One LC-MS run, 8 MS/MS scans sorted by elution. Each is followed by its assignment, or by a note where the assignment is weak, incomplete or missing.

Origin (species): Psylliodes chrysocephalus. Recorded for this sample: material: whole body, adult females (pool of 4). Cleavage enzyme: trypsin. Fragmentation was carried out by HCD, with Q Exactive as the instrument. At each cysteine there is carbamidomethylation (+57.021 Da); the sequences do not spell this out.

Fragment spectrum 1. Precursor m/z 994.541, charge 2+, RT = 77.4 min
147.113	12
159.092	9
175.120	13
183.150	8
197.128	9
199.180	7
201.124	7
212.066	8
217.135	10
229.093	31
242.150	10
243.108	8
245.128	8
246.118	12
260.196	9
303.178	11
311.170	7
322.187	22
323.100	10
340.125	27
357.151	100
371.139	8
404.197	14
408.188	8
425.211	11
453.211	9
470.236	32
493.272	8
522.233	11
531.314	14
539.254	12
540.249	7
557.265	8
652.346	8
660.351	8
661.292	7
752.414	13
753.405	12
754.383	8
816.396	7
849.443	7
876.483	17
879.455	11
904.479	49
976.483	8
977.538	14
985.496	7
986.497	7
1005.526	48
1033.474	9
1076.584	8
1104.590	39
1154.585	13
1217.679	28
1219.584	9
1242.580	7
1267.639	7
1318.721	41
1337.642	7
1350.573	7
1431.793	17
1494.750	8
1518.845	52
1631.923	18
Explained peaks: [(147.113, "y1+ +K"), (531.314, "y5+"), (660.351, "y6+ +E"), (904.479, "y8+ +PF"), (1005.526, "y9+ +T"), (1104.590, "y10+ +V"), (1217.679, "y11+ +L"), (1318.721, "y12+ +T"), (1431.793, "y13+ +L"), (1518.845, "y14+ +S"), (1631.923, "y15+ +I"), (229.093, "b2+ +NN"), (357.151, "b3+ +Q"), (470.236, "b4+ +I"), (557.265, "b5+ +S"), (212.066, "b2-NH3+"), (340.125, "b3-NH3+"), (453.211, "b4-NH3+"), (539.254, "b5-H2O+"), (540.249, "b5-NH3+"), (652.346, "b6-H2O+"), (754.383, "b7-NH3+"), (201.124, "internal-IS"), (217.135, "internal-PF-CO"), (242.150, "internal-QI"), (243.108, "internal-NQ"), (245.128, "internal-PF")]
Interpretation: NNQISLTLVTPFEGLS[+27.9949]VK, probability 85%

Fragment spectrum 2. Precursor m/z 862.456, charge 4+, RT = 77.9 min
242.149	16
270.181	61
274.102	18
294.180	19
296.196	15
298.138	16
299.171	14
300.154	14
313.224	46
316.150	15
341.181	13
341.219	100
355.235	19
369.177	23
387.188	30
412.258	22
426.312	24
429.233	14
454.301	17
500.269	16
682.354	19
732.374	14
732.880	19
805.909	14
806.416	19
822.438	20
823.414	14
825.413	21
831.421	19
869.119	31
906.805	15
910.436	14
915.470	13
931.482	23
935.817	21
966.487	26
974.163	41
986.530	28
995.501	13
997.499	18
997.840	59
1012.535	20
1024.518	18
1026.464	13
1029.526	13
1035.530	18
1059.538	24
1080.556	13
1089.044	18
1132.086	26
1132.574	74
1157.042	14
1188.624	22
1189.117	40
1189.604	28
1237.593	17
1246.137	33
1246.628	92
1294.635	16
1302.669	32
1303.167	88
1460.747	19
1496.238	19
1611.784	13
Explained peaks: [(294.180, "y2+ +FK"), (910.436, "y7+"), (1080.556, "y9+ +LG"), (682.354, "y12++ +GPE"), (732.880, "y13++ +T"), (1611.784, "y14+ +F"), (806.416, "y14++"), (931.482, "y16++ +HL"), (1024.518, "y18++ +VS"), (1089.044, "y19++ +E"), (1132.574, "y20++ +S"), (1189.117, "y21++ +L"), (1246.628, "y22++ +D"), (831.421, "y22+++"), (1303.167, "y23++ +L"), (869.119, "y23+++"), (906.805, "y24+++ +I"), (935.817, "y25+++ +S"), (1460.747, "y26++ +D"), (974.163, "y26+++"), (1496.238, "y27++ +A"), (997.840, "y27+++"), (1035.530, "y28+++ +I"), (270.181, "b3+ +IGV"), (341.219, "b4+ +A"), (454.301, "b5+ +I"), (966.487, "y17-NH3++"), (1237.593, "y22-H2O++"), (1294.635, "y23-NH3++"), (313.224, "a4+"), (426.312, "a5+"), (298.138, "internal-DSI-H2O"), (300.154, "internal-IAD"), (316.150, "internal-DSI"), (355.235, "internal-VAIA"), (387.188, "internal-IADS"), (429.233, "internal-DSIL")]
Interpretation: IGVAIADSILDLSEVSHLFTGPELGN[+0.9840]HQHVFK with an M+2 precursor, probability 55%; alternatively IGVAIADSILDLSEVSHLFTGPELGNHQ[+0.9840]HVFK with an M+2 precursor, probability 20%; alternatively IGVAIADSILDLSEVSHLFTGPELGNHQHVFK with an M+3 precursor, probability 10%
Either deamidation, or the instrument picked a heavier isotope.

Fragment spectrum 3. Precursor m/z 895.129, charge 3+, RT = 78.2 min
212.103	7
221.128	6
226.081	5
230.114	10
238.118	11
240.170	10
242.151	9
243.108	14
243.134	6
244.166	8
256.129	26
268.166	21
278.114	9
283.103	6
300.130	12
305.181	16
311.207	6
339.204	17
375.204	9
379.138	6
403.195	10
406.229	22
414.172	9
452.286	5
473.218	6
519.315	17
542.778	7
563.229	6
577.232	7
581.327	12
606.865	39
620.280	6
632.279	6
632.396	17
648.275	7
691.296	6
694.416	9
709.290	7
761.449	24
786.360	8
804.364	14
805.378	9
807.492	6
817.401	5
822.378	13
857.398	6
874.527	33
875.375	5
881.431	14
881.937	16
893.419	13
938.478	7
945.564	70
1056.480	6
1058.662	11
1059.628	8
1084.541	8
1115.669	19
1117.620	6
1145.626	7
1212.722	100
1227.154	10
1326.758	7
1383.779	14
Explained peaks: [(305.181, "y3+ +SAK"), (406.229, "y4+ +T"), (519.315, "y5+ +L"), (632.396, "y6+ +I"), (761.449, "y7+ +E"), (874.527, "y8+ +L"), (945.564, "y9+ +A"), (1058.662, "y10+ +I"), (1115.669, "y11+ +G"), (1212.722, "y12+ +P"), (606.865, "y12++"), (1326.758, "y13+ +N"), (1383.779, "y14+ +G"), (709.290, "b7+"), (822.378, "b8+ +L"), (893.419, "b9+ +A"), (1056.480, "b10+ +Y"), (256.129, "b3-H2O+"), (403.195, "b4-H2O+"), (563.229, "b5-H2O+"), (691.296, "b7-H2O+"), (804.364, "b8-H2O+"), (212.103, "internal-NP"), (242.151, "internal-AGL"), (243.108, "internal-NQ"), (243.134, "internal-LE"), (268.166, "internal-PGI"), (278.114, "internal-YN"), (300.130, "internal-NQG"), (339.204, "internal-PGIA"), (414.172, "internal-NQGN"), (452.286, "internal-PGIAL"), (581.327, "internal-PGIALE")]
Interpretation: ATTFCAGLAYNQGNPGIALEILTSAK with an M+2 precursor, probability 98%

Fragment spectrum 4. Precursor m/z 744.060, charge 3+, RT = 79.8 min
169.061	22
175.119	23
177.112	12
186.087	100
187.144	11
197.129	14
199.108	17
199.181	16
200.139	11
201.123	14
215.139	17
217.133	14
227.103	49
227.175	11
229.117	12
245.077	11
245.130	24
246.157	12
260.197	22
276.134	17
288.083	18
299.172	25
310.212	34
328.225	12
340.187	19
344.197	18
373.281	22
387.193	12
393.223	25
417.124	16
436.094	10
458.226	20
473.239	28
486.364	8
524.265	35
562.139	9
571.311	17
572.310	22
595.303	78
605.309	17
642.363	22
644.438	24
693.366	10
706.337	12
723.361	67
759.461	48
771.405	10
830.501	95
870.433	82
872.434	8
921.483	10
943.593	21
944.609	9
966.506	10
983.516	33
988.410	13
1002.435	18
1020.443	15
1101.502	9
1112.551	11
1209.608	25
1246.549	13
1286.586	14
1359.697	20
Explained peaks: [(260.197, "y2+ +IK"), (373.281, "y3+ +I"), (187.144, "y3++"), (486.364, "y4+ +I"), (644.438, "y6+ +SA"), (759.461, "y7+ +D"), (830.501, "y8+ +A"), (943.593, "y9+ +I"), (1359.697, "y13+"), (186.087, "b2+ +GQ"), (299.172, "b3+ +L"), (642.363, "b6+ +PFV"), (771.405, "b7+ +E"), (1286.586, "b12+"), (169.061, "b2-NH3+"), (288.083, "internal-N[+0.9840]GD"), (344.197, "internal-PFV"), (417.124, "internal-N[+0.9840]GDE"), (473.239, "internal-PFVE"), (572.310, "internal-PFVEV")]
Interpretation: GQLPFVEVN[+0.9840]GDEIADSAIIIK with an M+1 precursor, probability 90%

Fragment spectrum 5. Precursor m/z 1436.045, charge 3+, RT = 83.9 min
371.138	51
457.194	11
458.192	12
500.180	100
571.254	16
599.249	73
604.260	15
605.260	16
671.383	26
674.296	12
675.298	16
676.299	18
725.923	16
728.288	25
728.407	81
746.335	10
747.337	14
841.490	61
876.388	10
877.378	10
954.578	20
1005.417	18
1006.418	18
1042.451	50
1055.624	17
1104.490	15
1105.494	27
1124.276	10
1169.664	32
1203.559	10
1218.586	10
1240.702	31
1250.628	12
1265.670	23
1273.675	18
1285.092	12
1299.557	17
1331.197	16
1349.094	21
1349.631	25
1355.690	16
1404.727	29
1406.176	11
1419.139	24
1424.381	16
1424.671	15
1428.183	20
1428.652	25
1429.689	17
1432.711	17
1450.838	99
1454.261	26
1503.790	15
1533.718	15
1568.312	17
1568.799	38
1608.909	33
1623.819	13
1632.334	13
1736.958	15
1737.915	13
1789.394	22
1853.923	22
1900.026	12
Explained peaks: [(671.383, "y6+"), (728.407, "y7+ +G"), (841.490, "y8+ +L"), (954.578, "y9+ +I"), (1055.624, "y10+ +T"), (1169.664, "y11+ +N"), (1240.702, "y12+ +A"), (1450.838, "y14+ +PL"), (725.923, "y14++"), (1608.909, "y16+ +GT"), (1736.958, "y17+ +Q"), (1900.026, "y18+ +Y"), (1273.675, "y24++"), (1331.197, "y25++ +D"), (1404.727, "y26++ +F"), (1454.261, "y27++ +V"), (1503.790, "y28++ +V"), (1568.312, "y29++ +E"), (1623.819, "y30++ +Q[-17.0265]"), (1428.652, "b25++"), (1533.718, "b27++ +PL"), (371.138, "b3-H2O+"), (500.180, "b4-H2O+"), (599.249, "b5-H2O+"), (728.288, "b6-H2O+"), (1042.451, "b9-H2O+")]
Interpretation: EMQEVESNLQ[-17.0265]EVVFDHLHSTAYQGTPLANTILGPTANIR, probability 60%; alternatively EMQEVESN[-17.0265]LQEVVFDHLHSTAYQGTPLANTILGPTANIR, probability 10%
The doubt is over which residue is modified.

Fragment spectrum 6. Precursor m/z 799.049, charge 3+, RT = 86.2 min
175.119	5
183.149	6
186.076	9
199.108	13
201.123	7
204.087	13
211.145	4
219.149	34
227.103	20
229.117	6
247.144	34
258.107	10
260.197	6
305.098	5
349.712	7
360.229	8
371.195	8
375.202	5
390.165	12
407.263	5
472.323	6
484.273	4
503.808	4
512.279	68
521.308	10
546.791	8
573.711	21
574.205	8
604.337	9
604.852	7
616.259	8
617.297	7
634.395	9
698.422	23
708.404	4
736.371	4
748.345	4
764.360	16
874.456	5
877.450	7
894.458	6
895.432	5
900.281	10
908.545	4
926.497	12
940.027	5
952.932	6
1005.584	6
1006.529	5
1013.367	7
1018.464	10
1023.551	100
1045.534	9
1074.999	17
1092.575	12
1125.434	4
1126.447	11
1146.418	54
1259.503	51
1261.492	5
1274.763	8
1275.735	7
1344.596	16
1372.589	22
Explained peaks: [(260.197, "y2+ +IK"), (407.263, "y3+ +F"), (521.308, "y4+ +N"), (634.395, "y5+ +L"), (926.497, "y7+ +EY"), (1023.551, "y8+ +P"), (512.279, "y8++"), (895.432, "y14++"), (952.932, "y15++ +D"), (1018.464, "y16++ +M"), (1074.999, "y17++ +I"), (247.144, "b2+ +VF"), (360.229, "b3+ +I"), (1146.418, "b9+"), (1259.503, "b10+ +L"), (1372.589, "b11+ +I"), (1006.529, "y8-NH3+"), (219.149, "a2+"), (1344.596, "a11+"), (183.149, "internal-IP-CO"), (199.108, "internal-PE-CO"), (201.123, "internal-DL-CO"), (211.145, "internal-IP"), (227.103, "internal-PE"), (229.117, "internal-DL"), (375.202, "internal-LNF"), (390.165, "internal-PEY"), (764.360, "internal-PEYLNF")]
Interpretation: VFIMDNCEDLIPEYLNFIK + a sodium ion in place of a proton (+21.982 Da) (site open), probability 90%

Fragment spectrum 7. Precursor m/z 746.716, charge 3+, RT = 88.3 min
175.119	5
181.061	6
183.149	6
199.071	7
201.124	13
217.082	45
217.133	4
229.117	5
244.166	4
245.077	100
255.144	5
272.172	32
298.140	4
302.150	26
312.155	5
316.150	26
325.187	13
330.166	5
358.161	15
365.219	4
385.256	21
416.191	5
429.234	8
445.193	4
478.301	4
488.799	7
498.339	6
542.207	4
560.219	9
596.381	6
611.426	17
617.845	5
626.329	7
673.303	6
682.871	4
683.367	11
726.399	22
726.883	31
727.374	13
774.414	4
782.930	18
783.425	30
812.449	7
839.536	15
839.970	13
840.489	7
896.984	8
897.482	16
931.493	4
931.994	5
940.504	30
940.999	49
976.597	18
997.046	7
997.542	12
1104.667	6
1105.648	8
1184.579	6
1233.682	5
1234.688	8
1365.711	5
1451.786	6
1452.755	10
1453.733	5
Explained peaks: [(175.119, "y1+ +R"), (272.172, "y2+ +P"), (385.256, "y3+ +I"), (498.339, "y4+ +I"), (611.426, "y5+ +L"), (839.536, "y7+ +ID"), (976.597, "y8+ +H"), (488.799, "y8++"), (1105.648, "y9+ +Q[+0.9840]"), (1234.688, "y10+ +E"), (617.845, "y10++"), (1365.711, "y11+ +M"), (683.367, "y11++"), (1452.755, "y12+ +S"), (726.883, "y12++"), (783.425, "y13++ +L"), (839.970, "y14++ +L"), (897.482, "y15++ +D"), (940.999, "y16++ +S"), (997.542, "y17++ +I"), (245.077, "b2+ +DE"), (358.161, "b3+ +I"), (445.193, "b4+ +S"), (560.219, "b5+ +D"), (673.303, "b6+ +L"), (255.144, "y2-NH3+"), (774.414, "y13-H2O++"), (931.994, "y16-H2O++"), (542.207, "b5-H2O+"), (217.082, "a2+"), (330.166, "a3+"), (201.124, "internal-IS"), (229.117, "internal-DL"), (298.140, "internal-ISD-H2O"), (316.150, "internal-ISD"), (429.234, "internal-ISDL")]
Interpretation: DEISDLLSMEQ[+0.9840]HIDLIIPR, probability 98%

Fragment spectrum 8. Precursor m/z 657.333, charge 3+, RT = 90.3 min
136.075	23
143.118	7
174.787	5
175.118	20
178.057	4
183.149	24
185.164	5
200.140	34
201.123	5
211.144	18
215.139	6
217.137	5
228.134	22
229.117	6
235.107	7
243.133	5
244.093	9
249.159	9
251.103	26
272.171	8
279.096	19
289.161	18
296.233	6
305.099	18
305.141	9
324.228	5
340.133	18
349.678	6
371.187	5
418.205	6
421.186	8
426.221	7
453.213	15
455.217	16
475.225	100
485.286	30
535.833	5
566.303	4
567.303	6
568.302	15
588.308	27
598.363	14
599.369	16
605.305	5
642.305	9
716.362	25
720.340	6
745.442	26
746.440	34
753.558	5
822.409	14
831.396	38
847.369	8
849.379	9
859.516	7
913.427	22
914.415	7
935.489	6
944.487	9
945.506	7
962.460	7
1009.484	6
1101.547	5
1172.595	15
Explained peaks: [(175.118, "y1+ +R"), (421.186, "y3+ +MD"), (605.305, "y5+ +AL"), (720.340, "y6+ +D"), (849.379, "y7+ +E"), (962.460, "y8+ +L"), (1172.595, "y10+ +PL"), (279.096, "b2+ +DY"), (251.103, "a2+"), (136.075, "immonium Y")]
Interpretation: DYIYAVAPLLEDALMDR with an M+2 precursor, probability 98%